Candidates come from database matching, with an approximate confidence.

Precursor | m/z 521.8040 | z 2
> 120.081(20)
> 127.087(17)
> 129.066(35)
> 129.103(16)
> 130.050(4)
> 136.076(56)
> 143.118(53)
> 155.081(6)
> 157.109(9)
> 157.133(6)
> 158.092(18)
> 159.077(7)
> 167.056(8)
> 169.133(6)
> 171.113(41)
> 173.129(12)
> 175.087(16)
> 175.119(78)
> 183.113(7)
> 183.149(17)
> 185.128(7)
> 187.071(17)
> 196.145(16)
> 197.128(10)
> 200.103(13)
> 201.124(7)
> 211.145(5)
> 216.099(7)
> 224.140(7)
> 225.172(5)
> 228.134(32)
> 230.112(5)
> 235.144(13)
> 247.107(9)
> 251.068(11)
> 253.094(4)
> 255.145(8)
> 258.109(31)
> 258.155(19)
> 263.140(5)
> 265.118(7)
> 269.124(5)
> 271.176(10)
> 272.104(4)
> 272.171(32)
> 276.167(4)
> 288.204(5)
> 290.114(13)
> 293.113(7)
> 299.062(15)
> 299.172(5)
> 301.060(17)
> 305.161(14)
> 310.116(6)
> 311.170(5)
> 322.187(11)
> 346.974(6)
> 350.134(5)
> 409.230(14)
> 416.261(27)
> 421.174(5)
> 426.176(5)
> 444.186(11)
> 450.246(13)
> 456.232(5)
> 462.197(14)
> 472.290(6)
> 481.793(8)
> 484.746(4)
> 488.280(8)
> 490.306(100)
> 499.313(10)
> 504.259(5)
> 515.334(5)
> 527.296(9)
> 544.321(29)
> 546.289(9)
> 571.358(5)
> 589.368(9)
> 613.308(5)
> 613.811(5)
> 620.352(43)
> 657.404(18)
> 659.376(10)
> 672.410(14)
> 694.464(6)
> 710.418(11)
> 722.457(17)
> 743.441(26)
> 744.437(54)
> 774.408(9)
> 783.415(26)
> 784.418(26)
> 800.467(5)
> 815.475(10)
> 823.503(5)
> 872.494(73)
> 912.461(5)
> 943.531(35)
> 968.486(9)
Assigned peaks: 175.12 -> y1+ +R | 288.20 -> y2+ +L | 416.26 -> y4+ +GA | 544.32 -> y5+ +Q | 657.40 -> y6+ +L | 744.44 -> y7+ +S | 815.48 -> y8+ +A | 872.49 -> y9+ +G | 943.53 -> y10+ +A | 171.11 -> b2+ +VA | 228.13 -> b3+ +G | 299.17 -> b4+ +A | 157.11 -> y1-H2O+ | 158.09 -> y1-NH3+ | 271.18 -> y2-NH3+ | 527.30 -> y5-NH3+ | 143.12 -> a2+ | 200.10 -> int(AGA) | 216.10 -> int(GAS)
Top hit: VAGASLQGALR
Match probability: 99%
Other candidates: none
Molecular formula: C44H79N15O14
Calculated monoisotopic mass: 1041.5931 Da
Precursor error: +0.3 ppm
Bonds covered: 9 of 10
Stretches of unproven order: G8-A9
Likely co-fragmented peptide: AGEYVAQFR, charge 2, m/z 520.76; its peaks: 129.07 -> b2+ | 258.11 -> b3+ | 322.19 -> y2+ | 421.17 -> b4+ | 450.25 -> y3+ | 620.35 -> y5+ | 783.42 -> y6+ | 912.46 -> y7+

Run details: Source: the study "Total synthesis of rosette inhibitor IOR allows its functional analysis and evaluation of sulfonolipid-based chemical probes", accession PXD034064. Enzymatic digestion was performed using trypsin.